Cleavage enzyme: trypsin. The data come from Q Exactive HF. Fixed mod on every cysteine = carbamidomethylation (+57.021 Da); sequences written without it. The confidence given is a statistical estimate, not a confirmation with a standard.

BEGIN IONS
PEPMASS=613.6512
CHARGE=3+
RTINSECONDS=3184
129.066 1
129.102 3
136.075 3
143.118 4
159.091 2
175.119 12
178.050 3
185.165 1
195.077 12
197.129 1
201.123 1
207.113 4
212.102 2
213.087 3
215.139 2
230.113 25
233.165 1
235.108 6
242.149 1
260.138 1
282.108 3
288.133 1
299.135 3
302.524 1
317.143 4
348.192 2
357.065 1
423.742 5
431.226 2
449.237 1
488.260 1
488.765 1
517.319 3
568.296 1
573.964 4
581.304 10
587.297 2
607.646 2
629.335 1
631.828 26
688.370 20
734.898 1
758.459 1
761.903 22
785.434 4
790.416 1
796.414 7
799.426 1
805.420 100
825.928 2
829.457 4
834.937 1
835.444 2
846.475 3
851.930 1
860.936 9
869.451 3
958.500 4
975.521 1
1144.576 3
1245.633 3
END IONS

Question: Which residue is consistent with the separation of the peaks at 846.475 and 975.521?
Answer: Gap 129.046: glutamate (E), residue mass 129.043.

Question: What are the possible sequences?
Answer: TQSFLTWESLESVRR
Assignment confidence: 0.99
Also possible: -

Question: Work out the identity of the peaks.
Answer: imm(W) at 159.091, y1 at 175.119, int LT-H2O at 197.129, int SL at 201.123, int SF-CO at 207.113, b2-H2O at 212.102, b2-NH3 at 213.087, int LT at 215.139, b2 at 230.113, int SF at 235.108, int TW-CO at 260.138, int TW at 288.133, b3-H2O at 299.135, b3 at 317.143, int SFL at 348.192, y7++ at 423.742, int SFLT at 449.237, y8++ at 488.260, y8++ isotope at 488.765, y4 at 517.319, y9++ at 581.304, prec-H2O+++ at 607.646, y5-NH3 at 629.335, y10++ at 631.828, y11++ at 688.370, y12++ at 761.903, y13-H2O++ at 796.414, y13++ at 805.420, y7-NH3 at 829.457, y7 at 846.475, y14-NH3++ at 860.936, y14++ at 869.451, y8-NH3 at 958.500, y8 at 975.521, y9-NH3 at 1144.576

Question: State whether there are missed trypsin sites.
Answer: Total missed: 1 (after R14).

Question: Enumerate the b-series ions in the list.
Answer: b2 and b3.

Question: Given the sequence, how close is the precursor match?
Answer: The computed m/z is 613.6514; the error is therefore -0.3 ppm.